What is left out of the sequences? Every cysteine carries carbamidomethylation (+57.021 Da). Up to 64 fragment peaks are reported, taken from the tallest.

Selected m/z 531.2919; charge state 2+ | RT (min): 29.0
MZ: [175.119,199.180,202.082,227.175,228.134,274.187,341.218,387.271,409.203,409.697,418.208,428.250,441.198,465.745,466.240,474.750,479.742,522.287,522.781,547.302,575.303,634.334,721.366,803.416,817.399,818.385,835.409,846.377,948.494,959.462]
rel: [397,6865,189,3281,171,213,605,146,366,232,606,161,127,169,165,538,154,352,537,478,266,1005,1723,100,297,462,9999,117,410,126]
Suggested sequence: LINSSCLVR 99%
Mods: only the fixed ones
Monoisotopic mass: 1060.5699 Da
Mass error: -0.6 ppm
Neutral mass: 1060.569 Da
Matched peaks:
- 835.41: y7
- 199.18: a2
- 227.18: b2
- 721.37: y6
- 634.33: y5
- 418.21: y7++
- 341.22: b3
- 474.75: y8++
- 522.78: p-NH3++
- 547.30: y4
- 818.39: y7-NH3
- 948.49: y8
- 175.12: y1
- 409.20: y7-H2O++
- 522.29: p-H2O++
- 817.40: y7-H2O
- 409.70: y7-NH3++
- 274.19: y2
- 202.08: internal NS
- 228.13: internal IN
- 465.75: y8-H2O++
- 466.24: y8-NH3++
- 428.25: b4
- 387.27: y3

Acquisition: The fragmentation method was HCD. The peptides are synthetic standards.